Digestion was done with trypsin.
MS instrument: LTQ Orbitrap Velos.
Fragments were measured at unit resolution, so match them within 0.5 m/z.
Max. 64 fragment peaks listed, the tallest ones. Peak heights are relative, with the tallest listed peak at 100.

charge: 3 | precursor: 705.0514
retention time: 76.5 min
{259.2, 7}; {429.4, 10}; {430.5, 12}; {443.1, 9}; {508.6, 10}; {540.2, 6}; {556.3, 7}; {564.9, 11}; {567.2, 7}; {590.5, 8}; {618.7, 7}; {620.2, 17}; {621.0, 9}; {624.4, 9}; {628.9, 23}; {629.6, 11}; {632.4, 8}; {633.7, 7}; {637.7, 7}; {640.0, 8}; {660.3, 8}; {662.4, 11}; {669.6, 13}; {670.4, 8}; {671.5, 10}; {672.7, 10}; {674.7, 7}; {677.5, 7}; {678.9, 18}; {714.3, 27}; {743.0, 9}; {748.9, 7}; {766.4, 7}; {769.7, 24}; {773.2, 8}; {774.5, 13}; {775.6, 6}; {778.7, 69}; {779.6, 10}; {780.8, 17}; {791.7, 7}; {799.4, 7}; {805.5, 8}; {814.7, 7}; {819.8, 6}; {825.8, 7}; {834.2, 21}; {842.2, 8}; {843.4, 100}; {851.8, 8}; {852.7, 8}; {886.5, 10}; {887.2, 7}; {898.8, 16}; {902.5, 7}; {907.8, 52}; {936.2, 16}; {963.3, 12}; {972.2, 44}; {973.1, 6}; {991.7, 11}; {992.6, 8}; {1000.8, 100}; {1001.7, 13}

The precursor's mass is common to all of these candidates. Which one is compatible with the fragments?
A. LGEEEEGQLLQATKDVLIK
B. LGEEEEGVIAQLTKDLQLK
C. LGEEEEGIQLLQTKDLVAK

Choose C, LGEEEEGIQLLQTKDLVAK.

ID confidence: 99%
Identified fragments:
* 429.4 = b4
* 430.5 = y4
* 508.6 = y9^2
* 564.9 = y10^2
* 620.2 = y11-H2O^2
* 714.3 = y13^2
* 774.5 = y7
* 775.6 = y7+i
* 778.7 = y14^2
* 843.4 = y15^2
* 907.8 = y16^2
* 972.2 = y17^2
* 1000.8 = y18^2